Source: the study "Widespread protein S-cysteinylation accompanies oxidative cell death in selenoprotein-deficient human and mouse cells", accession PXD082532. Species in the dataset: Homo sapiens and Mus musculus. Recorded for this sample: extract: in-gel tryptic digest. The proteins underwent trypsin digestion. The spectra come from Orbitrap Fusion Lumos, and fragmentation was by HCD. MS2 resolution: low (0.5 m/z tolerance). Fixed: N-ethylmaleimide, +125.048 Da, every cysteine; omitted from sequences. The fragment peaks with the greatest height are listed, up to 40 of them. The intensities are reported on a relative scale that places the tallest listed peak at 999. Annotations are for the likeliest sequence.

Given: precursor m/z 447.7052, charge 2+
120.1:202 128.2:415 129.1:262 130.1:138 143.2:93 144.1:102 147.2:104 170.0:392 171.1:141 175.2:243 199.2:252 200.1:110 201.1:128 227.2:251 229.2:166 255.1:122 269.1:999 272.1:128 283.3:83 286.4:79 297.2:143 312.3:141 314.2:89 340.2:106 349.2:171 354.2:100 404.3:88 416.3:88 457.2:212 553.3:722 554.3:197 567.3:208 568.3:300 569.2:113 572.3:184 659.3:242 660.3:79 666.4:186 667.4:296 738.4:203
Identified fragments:
147.2: y1
349.2: y3
553.3: y5
666.4: y6
201.1: a1
314.2: a2
120.1: immonium F
554.3: y5 isotope
Possible peptides:
- CLGFSDK [0.95]
Theoretical neutral mass: 893.3953 Da
Precursor error: +0.6 ppm
Intensity explained: 22%
Bond coverage: 4 of 6
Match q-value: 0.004
Observed mass: 893.396 Da